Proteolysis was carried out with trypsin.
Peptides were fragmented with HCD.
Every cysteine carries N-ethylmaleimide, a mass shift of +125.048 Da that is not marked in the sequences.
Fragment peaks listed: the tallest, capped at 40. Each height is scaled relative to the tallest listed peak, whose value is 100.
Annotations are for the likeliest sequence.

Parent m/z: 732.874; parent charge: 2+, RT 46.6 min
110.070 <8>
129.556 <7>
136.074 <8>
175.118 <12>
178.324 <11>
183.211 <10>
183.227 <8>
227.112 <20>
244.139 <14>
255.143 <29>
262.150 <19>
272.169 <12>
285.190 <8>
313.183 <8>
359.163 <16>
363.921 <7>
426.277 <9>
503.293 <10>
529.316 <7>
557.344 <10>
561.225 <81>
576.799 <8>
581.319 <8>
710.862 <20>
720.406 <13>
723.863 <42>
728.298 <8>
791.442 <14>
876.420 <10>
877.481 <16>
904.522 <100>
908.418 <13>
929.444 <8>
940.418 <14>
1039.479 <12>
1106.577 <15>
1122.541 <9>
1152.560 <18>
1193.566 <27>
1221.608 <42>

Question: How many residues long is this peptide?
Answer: Length: 13 residues.

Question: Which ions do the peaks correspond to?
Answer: 175.118 -> y1 | 272.169 -> y2 | 557.344 -> y5 | 720.406 -> y6 | 791.442 -> y7 | 904.522 -> y8 | 1106.577 -> y10 | 1221.608 -> y11 | 244.139 -> b2 | 359.163 -> b3 | 561.225 -> b5 | 908.418 -> b8 | 1122.541 -> b10 | 1193.566 -> b11 | 255.143 -> y2-NH3 | 227.112 -> b2-NH3 | 723.863 -> precursor-H2O 2+ | 136.074 -> Imm-Y

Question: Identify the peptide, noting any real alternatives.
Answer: SRDSDLAYLTAPR
Match confidence: confident, 99%

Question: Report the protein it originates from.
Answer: Proteophosphoglycan ppg4 (FGENESH: predicted gene_18.64, A0A0K3CS38, Rhodotorula toruloides), residues 375 to 387; it is shared, with other genes numbering 1.

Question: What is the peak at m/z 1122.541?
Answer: That peak, m/z 1122.541, is b10: the first 10 residues (SRDSDLAYLT), charge 1+.

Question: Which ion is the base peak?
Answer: For m/z 904.522, the assignment is y8: the last 8 residues (LAYLTAPR), charge 1+.

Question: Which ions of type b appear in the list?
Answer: b2, b3, b5, b8, b10 and b11.